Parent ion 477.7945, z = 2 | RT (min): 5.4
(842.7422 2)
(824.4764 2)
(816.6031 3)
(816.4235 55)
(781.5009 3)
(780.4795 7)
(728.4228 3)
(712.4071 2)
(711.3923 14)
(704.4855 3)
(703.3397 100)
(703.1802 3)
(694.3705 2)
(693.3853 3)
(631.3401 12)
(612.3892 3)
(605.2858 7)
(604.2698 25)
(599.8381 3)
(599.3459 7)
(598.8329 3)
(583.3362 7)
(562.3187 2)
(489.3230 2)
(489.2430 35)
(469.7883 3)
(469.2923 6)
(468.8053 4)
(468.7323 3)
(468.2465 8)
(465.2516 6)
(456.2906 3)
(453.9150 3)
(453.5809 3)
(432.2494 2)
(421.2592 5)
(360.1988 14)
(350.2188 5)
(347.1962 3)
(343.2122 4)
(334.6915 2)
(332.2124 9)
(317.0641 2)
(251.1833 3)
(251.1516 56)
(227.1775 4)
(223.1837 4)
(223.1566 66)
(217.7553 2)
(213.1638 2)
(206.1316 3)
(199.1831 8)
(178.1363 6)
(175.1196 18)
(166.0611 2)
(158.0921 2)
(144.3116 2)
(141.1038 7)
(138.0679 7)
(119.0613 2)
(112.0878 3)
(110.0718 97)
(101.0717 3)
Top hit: ILQTRPAR, 90%
Formula: C41H75N15O11
Calculated mass: 953.5770 Da
Share of listed intensity explained: 13%
Bonds covered: 5 of 7
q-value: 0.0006
Source protein: tRNA pseudouridine synthase B (truB, A0A8S0Y3X7)
Position in protein: 85-92
Order not fixed by the main ion series: Q3-T4, P6-A7
Matched peaks: 175.1196 (y_1), 343.2122 (y_3), 728.4228 (y_6), 421.2592 (y_7²⁺), 227.1775 (b_2), 456.2906 (b_4), 612.3892 (b_5), 780.4795 (b_7), 158.0921 (y_1-NH3), 583.3362 (y_5-NH3), 711.3923 (y_6-NH3), 824.4764 (y_7-NH3), 199.1831 (a_2), 469.2923 (precursor-NH3²⁺), 101.0717 (immonium Q), 112.0878 (immonium R-NH3)

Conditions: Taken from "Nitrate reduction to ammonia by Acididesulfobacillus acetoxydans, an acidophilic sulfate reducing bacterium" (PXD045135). Sample species: Acididesulfobacillus acetoxydans. Protease for the digest: trypsin. Spectra from Orbitrap Exploris 480, fragmentation method HCD.